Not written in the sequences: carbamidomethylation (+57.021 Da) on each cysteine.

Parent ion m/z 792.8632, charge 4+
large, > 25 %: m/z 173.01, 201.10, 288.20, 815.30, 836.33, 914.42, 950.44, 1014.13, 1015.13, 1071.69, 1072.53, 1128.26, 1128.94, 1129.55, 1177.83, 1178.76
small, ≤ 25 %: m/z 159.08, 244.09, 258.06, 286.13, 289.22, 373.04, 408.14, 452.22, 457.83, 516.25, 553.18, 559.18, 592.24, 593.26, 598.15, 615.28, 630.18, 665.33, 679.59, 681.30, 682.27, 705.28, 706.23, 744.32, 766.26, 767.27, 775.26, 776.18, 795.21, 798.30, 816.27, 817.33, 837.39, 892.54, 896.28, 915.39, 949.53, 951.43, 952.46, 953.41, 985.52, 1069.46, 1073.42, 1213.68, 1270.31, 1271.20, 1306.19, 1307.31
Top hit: AEGSDVANAVLDGADCIMLSGETAKGDYPLE - 0.90
Modified residues: only the fixed ones
Monoisotopic mass: 3167.4275 Da
Precursor mass error: -1.2 ppm
Matched intensity: 38%
Bonds covered: 10 of 30
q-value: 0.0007
Protein match: Pyruvate kinase PKM (PKM, P14618)
Position in protein: 343-373
Precursor neutral mass: 3167.424 Da
Fragment matches:
a2 or b4++ 173.01
b2 201.10
b3 258.06
b6 559.18
b7 630.18
b8 744.32
b9-NH3 798.30
b9 815.30
b9 iso1 816.27
y8 or y16++ 892.54
b10 914.42
b10 iso1 915.39
y18++ 985.52
y19++ 1014.13
y20++ 1071.69
y21++ 1128.26
y22++ 1177.83
y24++ 1270.31

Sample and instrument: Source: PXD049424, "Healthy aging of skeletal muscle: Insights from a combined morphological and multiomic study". The biological source of the sample is Homo sapiens. Conditions of this sample: material: skeletal muscle biopsy; clinical group: healthy (no neuromuscular disorder); extract: whole tissue protein lysate, tryptic digest. Enzymatic digestion was performed using trypsin. Spectra were acquired by HCD fragmentation; the instrument was Orbitrap Fusion Lumos. The fragment scans are low resolution (about ±0.5 m/z).